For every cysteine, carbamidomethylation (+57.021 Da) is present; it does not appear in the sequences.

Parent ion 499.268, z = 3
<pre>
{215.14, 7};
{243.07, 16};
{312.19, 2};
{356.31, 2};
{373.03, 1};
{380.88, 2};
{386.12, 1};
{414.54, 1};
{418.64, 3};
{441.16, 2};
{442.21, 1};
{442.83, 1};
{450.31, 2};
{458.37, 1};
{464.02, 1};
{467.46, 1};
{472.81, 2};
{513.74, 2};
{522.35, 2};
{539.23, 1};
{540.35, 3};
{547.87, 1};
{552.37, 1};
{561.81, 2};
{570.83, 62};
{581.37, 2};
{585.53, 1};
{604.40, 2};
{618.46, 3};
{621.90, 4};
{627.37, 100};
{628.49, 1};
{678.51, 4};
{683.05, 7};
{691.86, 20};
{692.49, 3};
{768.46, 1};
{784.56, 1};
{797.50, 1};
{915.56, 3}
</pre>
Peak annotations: 215.14: a2, 243.07: b2, 312.19: y2, 356.31: b3, 441.16: y3, 540.35: y4, 561.81: y9-18^2, 570.83: y9^2, 581.37: b5, 618.46: y10-18^2, 627.37: y10^2, 683.05: y11-18^2, 691.86: y11^2, 915.56: y7
Proposed sequence: IELPQFS(+27.99)IVEHR, 0.85
Modifications: formylation on S7
Formula: C68H106N18O20
Matched intensity: 84%
Bonds covered: 7 of 11
Precursor neutral mass: 1494.782 Da
Order not fixed by the main ion series: P4-Q5, F6-I8, H11-R12

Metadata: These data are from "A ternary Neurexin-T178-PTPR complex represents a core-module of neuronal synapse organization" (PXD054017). Organisms in this study: Mus musculus and Rattus norvegicus. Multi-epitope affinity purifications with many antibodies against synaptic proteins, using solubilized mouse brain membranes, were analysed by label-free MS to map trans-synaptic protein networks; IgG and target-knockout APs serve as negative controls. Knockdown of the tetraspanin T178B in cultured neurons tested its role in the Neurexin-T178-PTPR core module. Brain or neuron membrane fractions solubilized in CL-91, affinity-purified, run briefly on SDS-PAGE, lanes cut in two sections, in-gel trypsin digest; nanoLC C18, acetic acid/acetonitrile gradient, Orbitrap Elite (CID top10) or Q Exactive HF-X (HCD top25), positive mode. Recorded for this sample: material: brain membrane fraction; treatment: affinity purification with anti-GBRG2; method: Orbitrap Elite, CID top10. Protein digestion was performed with trypsin. MS2 resolution: low (0.5 m/z tolerance).